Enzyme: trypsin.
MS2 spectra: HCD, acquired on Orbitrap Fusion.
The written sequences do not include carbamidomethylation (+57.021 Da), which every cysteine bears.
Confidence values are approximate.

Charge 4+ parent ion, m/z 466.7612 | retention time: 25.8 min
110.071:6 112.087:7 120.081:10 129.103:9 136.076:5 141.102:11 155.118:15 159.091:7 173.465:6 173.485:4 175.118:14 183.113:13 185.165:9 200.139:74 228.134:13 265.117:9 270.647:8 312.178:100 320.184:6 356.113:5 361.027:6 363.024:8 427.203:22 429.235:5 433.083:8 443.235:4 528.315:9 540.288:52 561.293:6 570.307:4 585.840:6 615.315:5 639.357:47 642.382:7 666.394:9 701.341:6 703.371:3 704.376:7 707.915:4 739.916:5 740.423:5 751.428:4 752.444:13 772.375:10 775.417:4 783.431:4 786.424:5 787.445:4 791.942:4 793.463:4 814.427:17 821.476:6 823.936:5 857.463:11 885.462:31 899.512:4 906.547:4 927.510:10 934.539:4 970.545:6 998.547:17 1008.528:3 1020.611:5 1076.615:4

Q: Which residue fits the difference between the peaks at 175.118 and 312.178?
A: The peaks are 137.060 apart, matching histidine (H) with residue mass 137.059.

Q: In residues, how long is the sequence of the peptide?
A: Peptide length = 17 residues.

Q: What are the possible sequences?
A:
- NIASM(ox)VRPGGLLVIDHR, 0.99

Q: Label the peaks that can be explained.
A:
110.071: immonium H
112.087: immonium R-NH3
175.118: y_1
200.139: a_2
228.134: b_2
270.647: y_4++
312.178: y_2
320.184: y_5++
427.203: y_3
443.235: b_8++
540.288: y_4
639.357: y_5
666.394: y_12++
707.915: y_13-CH4SO++
739.916: y_13++
740.423: y_13++ isotope
751.428: y_14-CH4SO++
752.444: y_6
783.431: y_14++
857.463: a_8
885.462: b_8
1076.615: y_10

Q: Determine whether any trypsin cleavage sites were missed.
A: None present.

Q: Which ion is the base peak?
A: The peak at m/z 312.178 comes from y_2, that is, the last 2 residues (HR), charge 1+.

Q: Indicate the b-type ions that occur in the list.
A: b2 and b8.

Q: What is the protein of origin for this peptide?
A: Glycine N-methyltransferase (Gnmt, Q9QXF8), residues 160 to 176.